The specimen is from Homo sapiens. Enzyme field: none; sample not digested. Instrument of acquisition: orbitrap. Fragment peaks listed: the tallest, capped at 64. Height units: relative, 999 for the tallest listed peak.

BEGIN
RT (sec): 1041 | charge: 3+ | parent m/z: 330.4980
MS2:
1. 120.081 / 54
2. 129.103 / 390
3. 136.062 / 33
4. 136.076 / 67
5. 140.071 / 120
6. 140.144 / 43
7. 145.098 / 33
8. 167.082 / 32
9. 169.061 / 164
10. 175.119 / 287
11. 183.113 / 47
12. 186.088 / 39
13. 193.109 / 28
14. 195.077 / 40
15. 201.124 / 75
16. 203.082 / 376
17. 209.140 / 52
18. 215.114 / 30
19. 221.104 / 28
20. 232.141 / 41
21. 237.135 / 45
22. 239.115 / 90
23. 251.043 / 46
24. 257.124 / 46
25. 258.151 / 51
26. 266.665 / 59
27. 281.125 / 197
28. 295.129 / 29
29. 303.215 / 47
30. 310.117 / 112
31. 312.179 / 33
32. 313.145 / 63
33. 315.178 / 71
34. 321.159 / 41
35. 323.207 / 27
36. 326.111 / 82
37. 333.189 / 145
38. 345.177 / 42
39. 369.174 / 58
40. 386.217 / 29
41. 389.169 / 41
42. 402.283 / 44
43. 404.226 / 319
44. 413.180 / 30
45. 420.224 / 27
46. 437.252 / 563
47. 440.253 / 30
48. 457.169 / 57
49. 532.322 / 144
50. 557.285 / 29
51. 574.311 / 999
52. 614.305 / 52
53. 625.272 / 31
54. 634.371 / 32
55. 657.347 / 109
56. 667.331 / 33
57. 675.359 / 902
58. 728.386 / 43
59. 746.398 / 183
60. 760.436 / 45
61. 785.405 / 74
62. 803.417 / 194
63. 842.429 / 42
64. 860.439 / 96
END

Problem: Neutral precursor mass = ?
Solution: The m/z less the proton mass (1.00728), all multiplied by 3, is 988.472 Da.

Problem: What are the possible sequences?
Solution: EGGATHVYR
Conf.: near certain, 99%
Next best: nothing close

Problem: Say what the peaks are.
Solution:
  136.076 Imm-Y
  169.061 b2-18
  175.119 y1
  186.088 int GGA
  209.140 int HV-28
  221.104 int TH-18
  237.135 int HV
  239.115 int TH
  321.159 y2-17
  420.224 y3-17
  437.252 y3
  557.285 y4-17
  574.311 y4
  657.347 y5-18
  675.359 y5
  728.386 y6-18
  746.398 y6
  785.405 y7-18
  803.417 y7
  842.429 y8-18
  860.439 y8

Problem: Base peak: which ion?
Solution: m/z 574.311 represents y4, namely the last 4 residues (HVYR), charge 1+.